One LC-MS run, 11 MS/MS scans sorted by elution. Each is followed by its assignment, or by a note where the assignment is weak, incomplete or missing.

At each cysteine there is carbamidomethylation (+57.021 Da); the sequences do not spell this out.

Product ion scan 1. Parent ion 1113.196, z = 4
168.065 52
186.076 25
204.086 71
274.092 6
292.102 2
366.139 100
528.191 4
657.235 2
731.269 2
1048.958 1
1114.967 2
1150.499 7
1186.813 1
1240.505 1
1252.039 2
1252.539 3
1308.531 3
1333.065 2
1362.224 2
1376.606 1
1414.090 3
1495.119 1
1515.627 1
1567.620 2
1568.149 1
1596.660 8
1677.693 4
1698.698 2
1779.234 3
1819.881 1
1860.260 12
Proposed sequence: no confident match

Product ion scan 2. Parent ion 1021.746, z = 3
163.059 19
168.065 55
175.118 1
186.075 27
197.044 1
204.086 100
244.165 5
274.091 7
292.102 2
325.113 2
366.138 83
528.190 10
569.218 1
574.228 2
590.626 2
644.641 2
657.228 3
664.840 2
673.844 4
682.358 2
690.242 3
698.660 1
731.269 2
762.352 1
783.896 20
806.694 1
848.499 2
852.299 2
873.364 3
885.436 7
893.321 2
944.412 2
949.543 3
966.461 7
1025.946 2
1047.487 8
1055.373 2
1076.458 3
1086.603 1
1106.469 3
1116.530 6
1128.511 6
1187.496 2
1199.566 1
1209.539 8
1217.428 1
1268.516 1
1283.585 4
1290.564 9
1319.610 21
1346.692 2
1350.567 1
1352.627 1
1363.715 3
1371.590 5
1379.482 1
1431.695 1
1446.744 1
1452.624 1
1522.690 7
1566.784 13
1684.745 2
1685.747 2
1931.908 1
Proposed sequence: NECGILADPK carrying about 1947 Da of N-glycan of unsettled composition
ID confidence: very likely
Competing matches: none found
Annotated peaks: 168.07 (oxonium HexNAc-2H2O), 186.08 (oxonium HexNAc-H2O), 204.09 (oxonium HexNAc), 244.17 (y2), 366.14 (oxonium HexHexNAc), 528.19 (oxonium Hex2HexNAc), 574.23 (b5), 873.36 (b8), 1116.53 (Y0), 1319.61 (Y1), 1522.69 (Y2), 1684.75 (Y3), 1685.75 (Y3 iso1)

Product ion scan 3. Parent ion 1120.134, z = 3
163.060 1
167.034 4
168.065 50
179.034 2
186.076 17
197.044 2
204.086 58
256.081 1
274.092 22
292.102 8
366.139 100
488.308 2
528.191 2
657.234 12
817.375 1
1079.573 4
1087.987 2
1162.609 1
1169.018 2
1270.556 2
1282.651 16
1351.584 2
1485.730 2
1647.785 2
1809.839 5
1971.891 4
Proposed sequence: unassigned

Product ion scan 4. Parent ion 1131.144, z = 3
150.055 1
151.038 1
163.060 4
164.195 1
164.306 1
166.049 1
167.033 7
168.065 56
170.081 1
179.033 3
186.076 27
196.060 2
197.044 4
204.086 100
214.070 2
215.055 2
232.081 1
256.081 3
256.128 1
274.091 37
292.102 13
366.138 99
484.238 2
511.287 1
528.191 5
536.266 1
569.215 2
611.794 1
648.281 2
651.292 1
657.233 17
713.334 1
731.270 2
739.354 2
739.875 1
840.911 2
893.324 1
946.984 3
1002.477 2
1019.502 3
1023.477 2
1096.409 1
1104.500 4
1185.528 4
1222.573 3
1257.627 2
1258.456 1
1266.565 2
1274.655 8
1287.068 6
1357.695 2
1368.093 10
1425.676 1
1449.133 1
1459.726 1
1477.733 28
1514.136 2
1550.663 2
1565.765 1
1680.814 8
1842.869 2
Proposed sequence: AAIPSALDTN[Glycan:HexNAc5Hex5NeuAc1]SSK
ID confidence: very likely
Competing matches: none found
PTMs: an N-glycan of composition HexNAc5Hex5NeuAc1 on N10
Chemical formula: C134H223N21O79
Explained intensity: 81%
Annotated peaks: 168.07 (oxonium HexNAc-2H2O), 186.08 (oxonium HexNAc-H2O), 204.09 (oxonium HexNAc), 256.13 (int PSA), 274.09 (oxonium NeuAc-H2O), 292.10 (oxonium NeuAc), 366.14 (oxonium HexHexNAc), 484.24 (int PSALD), 511.29 (b6), 528.19 (oxonium Hex2HexNAc), 536.27 (y5), 651.29 (y6), 657.23 (oxonium HexHexNAcNeuAc), 840.91 (Y2^2), 1002.48 (y10-NH3), 1019.50 (y10), 1274.66 (Y0), 1477.73 (Y1), 1680.81 (Y2), 1842.87 (Y3)

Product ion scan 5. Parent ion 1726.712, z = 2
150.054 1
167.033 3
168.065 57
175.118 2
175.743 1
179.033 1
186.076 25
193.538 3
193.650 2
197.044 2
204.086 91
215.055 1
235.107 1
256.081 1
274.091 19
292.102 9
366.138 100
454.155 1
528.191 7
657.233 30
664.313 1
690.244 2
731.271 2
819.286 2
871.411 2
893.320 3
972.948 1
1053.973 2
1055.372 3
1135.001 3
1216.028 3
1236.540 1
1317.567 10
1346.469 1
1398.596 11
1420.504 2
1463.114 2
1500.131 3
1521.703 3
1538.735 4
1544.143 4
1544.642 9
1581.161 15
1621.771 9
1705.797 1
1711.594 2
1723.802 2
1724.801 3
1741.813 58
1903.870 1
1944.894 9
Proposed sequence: AYVCGIQNSVSAN[Glycan:HexNAc4Hex5NeuAc1]R
ID confidence: very likely
Competing matches: none found
PTMs: an N-glycan of composition HexNAc4Hex5NeuAc1 on N13
Chemical formula: C136H222N26O75S
Explained intensity: 80%
Annotated peaks: 168.07 (oxonium HexNAc-2H2O), 175.12 (y1), 186.08 (oxonium HexNAc-H2O), 204.09 (oxonium HexNAc), 235.11 (b2), 274.09 (oxonium NeuAc-H2O), 292.10 (oxonium NeuAc), 366.14 (oxonium HexHexNAc), 528.19 (oxonium Hex2HexNAc), 657.23 (oxonium HexHexNAcNeuAc), 664.31 (b6), 871.41 (Y1^2), 972.95 (Y2^2), 1053.97 (Y3^2), 1135.00 (Y4^2), 1216.03 (Y5^2), 1538.74 (Y0), 1741.81 (Y1), 1944.89 (Y2)

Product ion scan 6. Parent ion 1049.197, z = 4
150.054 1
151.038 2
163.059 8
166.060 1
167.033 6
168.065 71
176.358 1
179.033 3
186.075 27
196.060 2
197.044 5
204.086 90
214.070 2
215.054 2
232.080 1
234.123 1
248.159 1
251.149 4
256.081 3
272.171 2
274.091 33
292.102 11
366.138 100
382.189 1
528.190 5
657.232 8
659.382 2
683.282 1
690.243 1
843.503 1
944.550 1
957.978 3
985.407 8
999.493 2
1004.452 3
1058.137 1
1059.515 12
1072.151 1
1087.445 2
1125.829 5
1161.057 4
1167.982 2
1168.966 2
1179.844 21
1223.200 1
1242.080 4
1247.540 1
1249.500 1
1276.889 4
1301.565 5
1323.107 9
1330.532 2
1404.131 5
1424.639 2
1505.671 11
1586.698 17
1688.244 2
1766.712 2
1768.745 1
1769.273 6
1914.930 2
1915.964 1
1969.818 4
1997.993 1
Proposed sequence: IHMDCSN[Glycan:HexNAc5Hex6NeuAc1]LTALATSKPR
ID confidence: very likely
Competing matches: none found
PTMs: an N-glycan of composition HexNAc5Hex6NeuAc1 on N7
Chemical formula: C166H277N31O89S2
Explained intensity: 72%
Annotated peaks: 168.07 (oxonium HexNAc-2H2O), 186.08 (oxonium HexNAc-H2O), 204.09 (oxonium HexNAc), 251.15 (b2), 272.17 (y2), 274.09 (oxonium NeuAc-H2O), 292.10 (oxonium NeuAc), 366.14 (oxonium HexHexNAc), 382.19 (b3), 528.19 (oxonium Hex2HexNAc), 657.23 (oxonium HexHexNAcNeuAc), 659.38 (y6), 843.50 (y8), 944.55 (y9), 957.98 (Y0^2), 1059.52 (Y1^2), 1161.06 (Y2^2), 1242.08 (Y3^2), 1323.11 (Y4^2), 1404.13 (Y5^2)

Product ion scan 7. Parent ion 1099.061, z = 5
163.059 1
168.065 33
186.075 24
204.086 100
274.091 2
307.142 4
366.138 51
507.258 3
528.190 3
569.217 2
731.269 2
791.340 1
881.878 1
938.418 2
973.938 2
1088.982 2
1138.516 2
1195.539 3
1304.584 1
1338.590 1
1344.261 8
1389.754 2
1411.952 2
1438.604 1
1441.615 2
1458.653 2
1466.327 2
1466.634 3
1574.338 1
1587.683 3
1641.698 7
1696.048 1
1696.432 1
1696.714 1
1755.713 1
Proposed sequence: CSQKPVTHCVEDGTYLATEVNPADTCCN[Glycan:HexNAc5Hex4]ITVCK
ID confidence: very likely
Competing matches: none found
PTMs: an N-glycan of composition HexNAc5Hex4 on N28
Chemical formula: C220H356N50O102S5
Explained intensity: 88%
Annotated peaks: 168.07 (oxonium HexNAc-2H2O), 186.08 (oxonium HexNAc-H2O), 204.09 (oxonium HexNAc), 307.14 (y2), 366.14 (oxonium HexHexNAc), 507.26 (y4), 528.19 (oxonium Hex2HexNAc), 791.34 (b14-H2O^2), 881.88 (b15^2), 938.42 (b16^2), 973.94 (b17^2), 1088.98 (b19^2), 1138.52 (b20^2), 1195.54 (b21^2), 1344.26 (Y1^3), 1411.95 (Y2^3), 1438.60 (y12), 1441.62 (b12)

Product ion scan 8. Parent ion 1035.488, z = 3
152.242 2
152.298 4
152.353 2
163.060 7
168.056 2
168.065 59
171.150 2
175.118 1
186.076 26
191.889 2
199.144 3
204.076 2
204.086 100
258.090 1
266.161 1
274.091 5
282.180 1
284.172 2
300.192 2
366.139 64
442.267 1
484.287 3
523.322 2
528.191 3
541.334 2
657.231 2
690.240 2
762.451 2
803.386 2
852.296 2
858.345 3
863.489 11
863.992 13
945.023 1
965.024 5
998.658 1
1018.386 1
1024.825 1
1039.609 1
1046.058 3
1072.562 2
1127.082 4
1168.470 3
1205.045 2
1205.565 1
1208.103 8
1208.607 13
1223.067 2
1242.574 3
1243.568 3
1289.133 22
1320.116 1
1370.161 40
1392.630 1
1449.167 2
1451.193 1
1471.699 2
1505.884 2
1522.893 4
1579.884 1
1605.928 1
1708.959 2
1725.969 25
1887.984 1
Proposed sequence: VVTVAALGTN[Glycan:HexNAc3Hex6]ISIHK
ID confidence: very likely
Competing matches: none found
PTMs: an N-glycan of composition HexNAc3Hex6 on N10
Chemical formula: C128H218N22O65
Explained intensity: 72%
Annotated peaks: 168.07 (oxonium HexNAc-2H2O), 171.15 (a2), 186.08 (oxonium HexNAc-H2O), 199.14 (b2), 204.09 (oxonium HexNAc), 266.16 (y2-H2O), 282.18 (b3-H2O), 284.17 (y2), 300.19 (b3), 366.14 (oxonium HexHexNAc), 484.29 (y4), 523.32 (b6-H2O), 528.19 (oxonium Hex2HexNAc), 541.33 (b6), 863.49 (Y1^2), 863.99 (Y1^2 iso1), 965.02 (Y2^2), 1039.61 (b11), 1046.06 (Y3^2), 1127.08 (Y4^2), 1208.10 (Y5^2), 1208.61 (Y5^2 iso1), 1522.89 (Y0), 1725.97 (Y1)

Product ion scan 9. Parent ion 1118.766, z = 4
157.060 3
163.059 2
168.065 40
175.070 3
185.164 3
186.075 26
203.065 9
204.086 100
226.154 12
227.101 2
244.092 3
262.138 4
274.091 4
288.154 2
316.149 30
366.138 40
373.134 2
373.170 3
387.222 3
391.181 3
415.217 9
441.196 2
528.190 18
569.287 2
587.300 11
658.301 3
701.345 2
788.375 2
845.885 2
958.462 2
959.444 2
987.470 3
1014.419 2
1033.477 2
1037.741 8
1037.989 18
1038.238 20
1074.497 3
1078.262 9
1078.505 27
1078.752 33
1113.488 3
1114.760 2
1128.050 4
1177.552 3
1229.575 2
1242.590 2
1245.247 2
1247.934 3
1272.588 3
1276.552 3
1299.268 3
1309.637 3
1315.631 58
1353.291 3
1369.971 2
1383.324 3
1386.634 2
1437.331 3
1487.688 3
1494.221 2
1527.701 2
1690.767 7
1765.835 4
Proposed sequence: SDLVNEEATGQFHVYPELPKPSISSNNSNPVEDK plus an N-glycan near 730 Da; its composition is open
ID confidence: very likely
Competing matches: none found
Annotated peaks: 168.07 (oxonium HexNAc-2H2O), 175.07 (a2), 186.08 (oxonium HexNAc-H2O), 203.07 (b2), 204.09 (oxonium HexNAc), 226.15 (int PK), 227.10 (int PE), 244.09 (int NE), 262.14 (y2), 288.15 (a3), 316.15 (b3), 366.14 (oxonium HexHexNAc), 373.13 (int NEE), 373.17 (y3-H2O), 387.22 (a4), 391.18 (y3), 415.22 (b4), 441.20 (int PVED), 528.19 (oxonium Hex2HexNAc), 569.29 (y5-H2O), 587.30 (y5), 658.30 (b6), 701.35 (y6), 788.38 (y7), 845.89 (b15^2), 1037.74 (Y2^4), 1037.99 (Y2^4 iso1), 1038.24 (Y2^4 iso2), 1128.05 (b20^2), 1247.93 (Y0^3), 1315.63 (Y1^3), 1383.32 (Y2^3), 1437.33 (Y3^3), 1487.69 (y14), 1527.70 (b14), 1690.77 (b15)

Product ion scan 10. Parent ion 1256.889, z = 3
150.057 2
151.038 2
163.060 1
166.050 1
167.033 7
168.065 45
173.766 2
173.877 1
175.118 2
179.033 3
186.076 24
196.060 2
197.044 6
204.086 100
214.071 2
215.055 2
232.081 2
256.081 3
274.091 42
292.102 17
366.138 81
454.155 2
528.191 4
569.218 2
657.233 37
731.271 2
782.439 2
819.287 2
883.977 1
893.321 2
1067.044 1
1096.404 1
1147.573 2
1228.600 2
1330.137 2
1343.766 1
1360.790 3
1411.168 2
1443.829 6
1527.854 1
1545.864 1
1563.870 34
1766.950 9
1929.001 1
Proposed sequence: unknown

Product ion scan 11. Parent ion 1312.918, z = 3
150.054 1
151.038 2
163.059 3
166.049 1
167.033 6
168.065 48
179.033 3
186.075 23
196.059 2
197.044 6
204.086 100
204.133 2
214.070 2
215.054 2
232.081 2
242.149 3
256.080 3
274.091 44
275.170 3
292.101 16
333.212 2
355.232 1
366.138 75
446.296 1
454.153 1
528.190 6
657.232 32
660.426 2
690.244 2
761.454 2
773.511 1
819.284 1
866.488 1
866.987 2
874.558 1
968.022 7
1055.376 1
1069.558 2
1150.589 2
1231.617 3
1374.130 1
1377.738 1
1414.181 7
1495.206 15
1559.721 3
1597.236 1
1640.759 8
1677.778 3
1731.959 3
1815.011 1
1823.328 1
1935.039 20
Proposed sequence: LQLSNGN[Glycan:HexNAc4Hex5NeuAc2]MTLTLLSVK
ID confidence: very likely
Competing matches: none found
PTMs: an N-glycan of composition HexNAc4Hex5NeuAc2 on N7
Chemical formula: C159H270N26O85S
Explained intensity: 82%
Annotated peaks: 168.07 (oxonium HexNAc-2H2O), 186.08 (oxonium HexNAc-H2O), 204.09 (oxonium HexNAc), 242.15 (b2), 274.09 (oxonium NeuAc-H2O), 292.10 (oxonium NeuAc), 333.21 (y3), 355.23 (b3), 366.14 (oxonium HexHexNAc), 446.30 (y4), 528.19 (oxonium Hex2HexNAc), 657.23 (oxonium HexHexNAcNeuAc), 660.43 (y6), 773.51 (y7), 866.49 (Y0^2), 866.99 (Y0^2 iso1), 874.56 (y8), 968.02 (Y1^2), 1069.56 (Y2^2), 1150.59 (Y3^2), 1231.62 (Y4^2), 1377.74 (y13), 1731.96 (Y0), 1935.04 (Y1)

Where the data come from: Enzyme used for proteolysis: trypsin. Fragmentation technique: HCD.